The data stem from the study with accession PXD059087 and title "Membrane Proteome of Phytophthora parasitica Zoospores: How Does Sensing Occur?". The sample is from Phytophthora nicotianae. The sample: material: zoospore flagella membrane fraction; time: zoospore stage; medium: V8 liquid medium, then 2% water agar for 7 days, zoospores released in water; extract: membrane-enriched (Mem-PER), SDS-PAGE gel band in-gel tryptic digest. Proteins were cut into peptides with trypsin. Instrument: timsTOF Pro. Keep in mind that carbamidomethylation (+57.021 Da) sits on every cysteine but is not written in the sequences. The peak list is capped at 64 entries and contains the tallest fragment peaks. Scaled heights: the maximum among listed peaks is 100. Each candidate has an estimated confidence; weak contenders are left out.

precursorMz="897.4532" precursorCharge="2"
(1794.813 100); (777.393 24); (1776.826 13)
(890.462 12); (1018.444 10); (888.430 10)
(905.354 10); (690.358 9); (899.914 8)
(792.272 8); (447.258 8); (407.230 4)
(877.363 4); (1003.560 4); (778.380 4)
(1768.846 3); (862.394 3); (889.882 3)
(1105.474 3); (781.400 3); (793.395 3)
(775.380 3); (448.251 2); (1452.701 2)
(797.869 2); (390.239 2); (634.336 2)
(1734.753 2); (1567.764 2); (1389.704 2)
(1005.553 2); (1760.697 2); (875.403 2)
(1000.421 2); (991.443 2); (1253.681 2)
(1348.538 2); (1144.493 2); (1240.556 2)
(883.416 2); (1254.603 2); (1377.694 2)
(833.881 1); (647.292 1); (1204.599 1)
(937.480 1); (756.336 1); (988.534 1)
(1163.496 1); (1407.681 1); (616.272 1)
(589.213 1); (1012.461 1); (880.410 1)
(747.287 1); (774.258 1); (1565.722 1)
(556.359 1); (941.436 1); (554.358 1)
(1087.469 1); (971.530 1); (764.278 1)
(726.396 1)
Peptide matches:
1) LDILVNNAGCM(ox)GLPYK, 0.90
Chemical formula: C78H128N20O24S2
Calculated mass: 1792.8852 Da
Precursor mass error: +3.7 ppm
Bond coverage: 5 of 15
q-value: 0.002
Neutral mass: 1792.892 Da
What each peak is: 407.230 y3, 554.358 b5, 941.436 y8, 1012.461 y9, 1240.556 y11, 1452.701 y13